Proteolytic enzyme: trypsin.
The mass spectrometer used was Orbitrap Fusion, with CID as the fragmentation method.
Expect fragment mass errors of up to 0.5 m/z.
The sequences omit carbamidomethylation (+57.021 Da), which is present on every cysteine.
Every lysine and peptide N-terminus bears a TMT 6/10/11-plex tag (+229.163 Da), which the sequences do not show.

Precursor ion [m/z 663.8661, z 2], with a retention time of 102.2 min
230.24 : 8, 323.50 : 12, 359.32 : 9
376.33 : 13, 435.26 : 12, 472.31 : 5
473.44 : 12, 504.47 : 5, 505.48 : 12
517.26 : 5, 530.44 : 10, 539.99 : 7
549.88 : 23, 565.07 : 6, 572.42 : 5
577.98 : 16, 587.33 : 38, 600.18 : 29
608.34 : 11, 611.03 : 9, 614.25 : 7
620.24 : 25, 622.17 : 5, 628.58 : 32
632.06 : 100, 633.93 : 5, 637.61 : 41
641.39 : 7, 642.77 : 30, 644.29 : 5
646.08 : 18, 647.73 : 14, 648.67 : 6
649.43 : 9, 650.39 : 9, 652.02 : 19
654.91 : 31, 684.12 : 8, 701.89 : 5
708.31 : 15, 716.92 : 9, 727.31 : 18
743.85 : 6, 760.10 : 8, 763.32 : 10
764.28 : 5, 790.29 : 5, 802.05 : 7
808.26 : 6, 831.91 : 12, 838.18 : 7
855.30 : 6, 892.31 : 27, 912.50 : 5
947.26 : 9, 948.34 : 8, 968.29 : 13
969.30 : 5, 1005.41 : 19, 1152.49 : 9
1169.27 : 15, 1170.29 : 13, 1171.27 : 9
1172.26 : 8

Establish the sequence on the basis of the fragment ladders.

Precursor record: m/z 663.8661 | charge 2+ | neutral mass 1325.718 Da.

The y-ion series, read from the C-terminus, with a start of 19.018 (water plus a proton):
y? 435.26: +416.24 = an unread stretch
y? 727.31: +292.05 = perhaps E + Y (order unknown)
y? 855.30: +127.99 = Q
y? 968.29: +112.99 = L/I
MH+ exceeds the last y ion by 358.43, corresponding to E with the terminal +229.16

Take a proton (1.007) as the start and read the b series from the N-terminus:
b1 359.32: +358.31 = E with the terminal +229.16
b2 472.31: +112.99 = L/I
b3 600.18: +127.87 = Q
b4 763.32: +163.14 = Y
b5 892.31: +128.99 = E
b6 1005.41: +113.10 = L/I
b7 1152.49: +147.08 = F
From the end of the b ladder to the whole peptide (MH+, less water): 156.22 = R

The matched sequence, EIQYEIFR, has a theoretical mass of 1325.718 Da. These steps cannot tell L from I.

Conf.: 99%
Interpreted peaks:
435.26 → y3
727.31 → y5
855.30 → y6
968.29 → y7
359.32 → b1
472.31 → b2
600.18 → b3
763.32 → b4
892.31 → b5
1005.41 → b6
1152.49 → b7
838.18 → y6-NH3
572.42 → a3
654.91 → prec-H2O 2+
764.28 → b4 13C
969.30 → y7 13C